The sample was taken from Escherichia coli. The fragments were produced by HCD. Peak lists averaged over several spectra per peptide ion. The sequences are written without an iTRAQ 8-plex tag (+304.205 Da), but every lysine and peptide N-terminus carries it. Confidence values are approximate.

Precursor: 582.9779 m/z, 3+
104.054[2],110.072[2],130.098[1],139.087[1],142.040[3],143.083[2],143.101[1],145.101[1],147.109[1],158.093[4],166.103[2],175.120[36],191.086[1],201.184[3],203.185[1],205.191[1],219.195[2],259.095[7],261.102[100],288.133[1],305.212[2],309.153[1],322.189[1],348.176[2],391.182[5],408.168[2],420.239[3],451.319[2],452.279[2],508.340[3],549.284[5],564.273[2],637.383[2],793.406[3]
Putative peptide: DEPFVSMEGK (confidence 0.90)
Modifications: only the fixed ones
Formula: C63[13C]14H123N17[15N]2O24S
Calculated monoisotopic mass: 1745.9119 Da
Matched intensity: 10%
Protein match: Glutamate synthase [NADPH] small chain (gltD, P09832)
Position in protein: 279-288
Peaks accounted for:
104.054[2] "imm M",110.072[2] "n/a",130.098[1] "n/a",139.087[1] "n/a",142.040[3] "n/a",143.083[2] "n/a",143.101[1] "n/a",145.101[1] "n/a",147.109[1] "n/a",158.093[4] "n/a",166.103[2] "n/a",175.120[36] "n/a",191.086[1] "n/a",201.184[3] "n/a",203.185[1] "n/a",205.191[1] "n/a",219.195[2] "n/a",259.095[7] "n/a",261.102[100] "n/a",288.133[1] "n/a",305.212[2] "intact tag",309.153[1] "n/a",322.189[1] "n/a",348.176[2] "n/a",391.182[5] "n/a",408.168[2] "n/a",420.239[3] "b1",451.319[2] "y1",452.279[2] "n/a",508.340[3] "y2",549.284[5] "b2",564.273[2] "n/a",637.383[2] "y3",793.406[3] "b4"